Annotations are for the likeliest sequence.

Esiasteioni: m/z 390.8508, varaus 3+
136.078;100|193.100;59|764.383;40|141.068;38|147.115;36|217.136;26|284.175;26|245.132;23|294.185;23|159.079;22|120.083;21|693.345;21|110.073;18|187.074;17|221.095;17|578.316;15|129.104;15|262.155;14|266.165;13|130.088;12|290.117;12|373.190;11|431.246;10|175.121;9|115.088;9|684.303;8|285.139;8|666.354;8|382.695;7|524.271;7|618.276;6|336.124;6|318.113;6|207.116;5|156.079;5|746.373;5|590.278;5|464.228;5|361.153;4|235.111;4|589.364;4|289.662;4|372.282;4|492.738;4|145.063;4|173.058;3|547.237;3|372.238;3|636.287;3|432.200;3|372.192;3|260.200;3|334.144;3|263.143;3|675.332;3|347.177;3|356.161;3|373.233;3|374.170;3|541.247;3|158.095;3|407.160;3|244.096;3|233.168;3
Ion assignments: 147.115 -> y1; 284.175 -> y2; 431.246 -> y3; 578.316 -> y4; 289.662 -> y4^2; 693.345 -> y5; 347.177 -> y5^2; 764.383 -> y6; 382.695 -> y6^2; 464.228 -> y7^2; 492.738 -> y8^2; 187.074 -> b2; 244.096 -> b3; 407.160 -> b4; 129.104 -> y1-18; 130.088 -> y1-17; 266.165 -> y2-18; 675.332 -> y5-18; 746.373 -> y6-18; 541.247 -> y9-18^2; 159.079 -> a2; 145.063 -> int. DG-28; 173.058 -> int. DG; 193.100 -> int. GY-28; 207.116 -> int. YA-28; 221.095 -> int. GY; 235.111 -> int. YA; 285.139 -> int. FH; 334.144 -> int. ADF; 336.124 -> int. DGY; 547.237 -> int. DFFH; 110.073 -> immonium H; 120.083 -> immonium F; 136.078 -> immonium Y
Putative peptide: ADGYADFFHK - 99%
Chemical formula: C55H71N13O16 | Error: +14.0 ppm | Explained intensity: 67% | Cleavages seen: 8 of 9 | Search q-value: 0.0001 | From protein: Glycerol kinase (glpK, A0AAW9JWY8) | Observed mass: 1169.531 Da

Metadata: Sample conditions: material: bacterial cells; medium: meat simulation medium; time: exponential growth phase. Digestion of the proteins employed trypsin. Setup: Q Exactive HF-X, HCD.